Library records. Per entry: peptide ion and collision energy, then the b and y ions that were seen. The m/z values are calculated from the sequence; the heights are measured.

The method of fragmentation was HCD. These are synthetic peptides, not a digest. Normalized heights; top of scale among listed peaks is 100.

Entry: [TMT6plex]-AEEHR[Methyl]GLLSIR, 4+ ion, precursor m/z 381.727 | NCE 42
175.119 100% (y1)
288.203 34% (y2)
289.494 34% (b5+++)
301.207 61% (b1)
308.501 3% (b6+++)
348.679 15% (b4++)
375.235 97% (y3)
414.774 6% (y7++)
430.250 62% (b2)
433.738 34% (b5++)
462.248 28% (b6++)
483.304 7% (y8++)
488.319 14% (y4)
518.790 4% (b7++)
559.292 54% (b3)
658.425 5% (y6)
696.351 10% (b4)

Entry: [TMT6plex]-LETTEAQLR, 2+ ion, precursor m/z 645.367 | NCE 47
175.119 100% (y1)
288.203 16% (y2)
343.254 35% (b1)
416.262 7% (y3)
472.297 44% (b2)
487.299 40% (y4)
573.345 27% (b3)
616.341 6% (y5)
674.392 32% (b4)
717.389 6% (y6)
803.435 49% (b5)
818.437 12% (y7)
874.472 15% (b6)
947.479 8% (y8)
1002.531 4% (b7)

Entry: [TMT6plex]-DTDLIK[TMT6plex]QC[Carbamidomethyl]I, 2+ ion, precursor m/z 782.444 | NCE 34
292.133 4% (y2)
345.197 41% (b1)
420.191 2% (y3)
446.245 10% (b2)
561.272 100% (b3)
572.853 48% (b6++)
636.882 44% (b7++)
674.356 44% (b4)
716.897 27% (b8++)
777.449 45% (y4)
787.440 39% (b5)
890.533 16% (y5)
1003.617 33% (y6)
1118.644 9% (y7)
1144.698 2% (b6)
1219.692 13% (y8)

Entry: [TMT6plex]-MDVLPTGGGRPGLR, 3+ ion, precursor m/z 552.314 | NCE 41
175.119 30% (y1)
356.714 1% (y7++)
361.211 7% (b1)
385.225 3% (y8++)
435.749 1% (y9++)
442.277 28% (y4)
476.238 100% (b2)
484.275 27% (y10++)
540.817 9% (y11++)
575.306 67% (b3)
590.352 12% (y12++)
607.332 3% (b10++)
647.865 5% (y13++)
684.369 2% (b12++)
688.390 37% (b4)
712.421 1% (y7)
740.911 3% (b13++)
769.443 4% (y8)
870.490 4% (y9)
967.543 16% (y10)
1080.627 2% (y11)

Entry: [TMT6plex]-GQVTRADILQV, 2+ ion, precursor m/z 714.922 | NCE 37
118.086 1% (y1)
246.145 5% (y2)
287.192 7% (b1)
359.229 1% (y3)
386.237 7% (b5++)
415.250 7% (b2)
421.756 1% (b6++)
479.269 100% (b7++)
514.319 11% (b3)
535.811 18% (b8++)
592.353 26% (b9++)
615.366 6% (b4)
656.383 32% (b10++)
771.467 1% (b5)
814.478 1% (y7)
915.526 4% (y8)
957.531 9% (b7)
1014.594 3% (y9)
1070.616 4% (b8)
1142.653 2% (y10)
1183.700 5% (b9)

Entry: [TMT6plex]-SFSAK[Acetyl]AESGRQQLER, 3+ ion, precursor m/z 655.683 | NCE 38
175.119 100% (y1)
304.162 7% (y2)
317.202 21% (b1)
396.726 25% (b5++)
417.246 8% (y3)
432.245 9% (b6++)
443.746 7% (y7++)
464.271 9% (b2)
487.262 43% (y8++)
545.304 7% (y4)
551.303 12% (b3)
622.340 22% (b4)
646.843 21% (b10++)
673.363 20% (y5)
751.390 8% (y13++)
774.902 24% (b12++)
792.445 38% (b5)
824.924 7% (y14++)
831.444 12% (b13++)
863.482 16% (b6)
895.965 43% (b14++)
992.525 16% (b7)

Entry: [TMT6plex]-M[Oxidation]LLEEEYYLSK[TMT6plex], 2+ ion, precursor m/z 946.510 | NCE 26
376.276 62% (y1)
377.206 66% (b1)
463.308 100% (y2)
490.290 48% (b2)
576.392 62% (y3)
603.374 57% (b3)
732.416 44% (b4)
739.455 52% (y4)
861.459 36% (b5)
902.518 63% (y5)
990.502 41% (b6)
1031.561 43% (y6)
1153.565 23% (b7)
1160.604 46% (y7)
1289.646 45% (y8)
1316.628 21% (b8)
1402.730 32% (y9)
1429.712 23% (b9)
1515.814 28% (y10)

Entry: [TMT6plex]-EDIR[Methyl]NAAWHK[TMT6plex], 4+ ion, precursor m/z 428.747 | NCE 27
257.171 18% (y2++)
350.211 3% (y3++)
359.213 2% (b1)
376.276 27% (y1)
413.582 100% (y8+++)
436.245 2% (b5++)
446.237 2% (b9+++)
471.764 4% (b6++)
474.240 62% (b2)
478.269 1% (y6++)
507.283 15% (b7++)
513.335 13% (y2)
587.324 1% (b3)
600.322 11% (b8++)
699.414 2% (y3)

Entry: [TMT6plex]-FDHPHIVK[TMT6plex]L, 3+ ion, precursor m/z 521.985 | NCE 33
132.102 3% (y1)
315.166 8% (b3++)
363.692 5% (b4++)
377.239 3% (b1)
419.789 23% (y5++)
432.222 71% (b5++)
468.316 66% (y6++)
488.764 21% (b6++)
489.360 35% (y2)
492.266 82% (b2)
536.845 9% (y7++)
538.298 9% (b7++)
588.428 89% (y3)
629.324 100% (b3)
701.512 64% (y4)
726.377 2% (b4)
838.571 15% (y5)
863.436 2% (b5)
935.624 4% (y6)

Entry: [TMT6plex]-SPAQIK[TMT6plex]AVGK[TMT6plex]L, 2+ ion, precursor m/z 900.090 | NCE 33
317.202 43% (b1)
485.292 7% (b3)
489.360 6% (y2)
537.376 5% (y6++)
542.350 3% (b6++)
546.381 23% (y3)
577.869 5% (b7++)
593.918 4% (y7++)
613.351 12% (b4)
627.403 10% (b8++)
645.450 11% (y4)
655.913 4% (b9++)
657.947 5% (y8++)
716.487 17% (y5)
726.435 13% (b5)
741.992 100% (y10++)
834.542 52% (b10++)
1073.745 16% (y6)
1083.693 13% (b6)
1154.730 11% (b7)
1186.829 7% (y7)
1253.798 12% (b8)
1310.820 3% (b9)
1314.887 3% (y8)
1385.924 3% (y9)
1482.977 18% (y10)

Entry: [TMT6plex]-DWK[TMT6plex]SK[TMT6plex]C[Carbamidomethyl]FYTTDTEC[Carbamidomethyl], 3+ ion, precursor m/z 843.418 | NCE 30
179.048 100% (y1)
308.091 6% (y2)
345.197 34% (b1)
409.139 4% (y3)
444.771 4% (b3++)
488.287 1% (b4++)
531.276 2% (b2)
625.213 1% (y5)
666.916 5% (b5++)
746.931 4% (b6++)
820.465 8% (b7++)
901.997 10% (b8++)
952.521 6% (b9++)
1003.045 3% (b10++)
1060.558 18% (b11++)
1092.529 3% (y13++)
1111.082 4% (b12++)
1175.603 7% (b13++)